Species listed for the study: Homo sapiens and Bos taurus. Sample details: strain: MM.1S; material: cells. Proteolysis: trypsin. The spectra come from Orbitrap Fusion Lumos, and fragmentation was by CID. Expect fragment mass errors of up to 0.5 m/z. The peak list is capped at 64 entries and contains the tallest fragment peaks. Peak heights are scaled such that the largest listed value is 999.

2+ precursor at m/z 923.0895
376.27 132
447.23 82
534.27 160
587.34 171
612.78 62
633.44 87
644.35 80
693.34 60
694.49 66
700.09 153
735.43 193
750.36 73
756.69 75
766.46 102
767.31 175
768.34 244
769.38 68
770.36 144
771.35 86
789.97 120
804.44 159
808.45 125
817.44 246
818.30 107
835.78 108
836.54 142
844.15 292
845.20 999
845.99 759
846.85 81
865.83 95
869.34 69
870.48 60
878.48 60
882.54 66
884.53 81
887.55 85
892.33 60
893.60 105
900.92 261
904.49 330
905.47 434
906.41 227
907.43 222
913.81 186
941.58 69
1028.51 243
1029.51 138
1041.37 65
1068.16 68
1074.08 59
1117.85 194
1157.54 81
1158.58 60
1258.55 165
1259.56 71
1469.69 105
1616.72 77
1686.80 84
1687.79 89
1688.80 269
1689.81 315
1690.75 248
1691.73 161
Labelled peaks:
* 376.27 = y1 +K[TMT6plex]
* 447.23 = y2 +A
* 804.44 = y3 +K[TMT6plex]
* 941.58 = y4 +H
* 1028.51 = y5 +S
* 1157.54 = y6 +E
* 1258.55 = y7 +T
* 587.34 = b1 +[TMT6plex]-K[TMT6plex]
* 817.44 = b3 +TE
* 904.49 = b4 +S
* 1041.37 = b5 +H
* 700.09 = b6^2+ +K[TMT6plex]
* 1469.69 = b7 +A
* 735.43 = b7^2+
* 913.81 = precursor-H2O^2+
* 818.30 = b3 isotope
* 1029.51 = y5 isotope
* 1158.58 = y6 isotope
* 1259.56 = y7 isotope
Proposed peptides: {"[TMT6plex]-K[TMT6plex]TESHK[TMT6plex]AK[TMT6plex]": "99%"}
Molecular formula: C71[13C]16H149N17[15N]4O21
Theoretical neutral mass: 1844.1655 Da
Precursor mass error: -0.6 ppm
Matched intensity: 27%
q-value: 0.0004
From protein: Histone H2A type 2-C (H2AC20, Q16777)
Protein's organism: Homo sapiens
Stretches of unproven order: none